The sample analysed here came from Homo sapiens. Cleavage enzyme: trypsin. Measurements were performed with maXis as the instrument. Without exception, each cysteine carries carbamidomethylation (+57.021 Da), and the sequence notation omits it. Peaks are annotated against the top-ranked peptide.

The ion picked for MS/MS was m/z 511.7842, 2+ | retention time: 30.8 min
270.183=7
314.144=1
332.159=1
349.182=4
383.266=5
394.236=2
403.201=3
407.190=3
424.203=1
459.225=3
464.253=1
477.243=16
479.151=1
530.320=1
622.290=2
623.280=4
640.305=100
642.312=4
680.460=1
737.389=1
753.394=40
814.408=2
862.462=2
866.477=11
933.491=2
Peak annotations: -
Interpretation: unidentified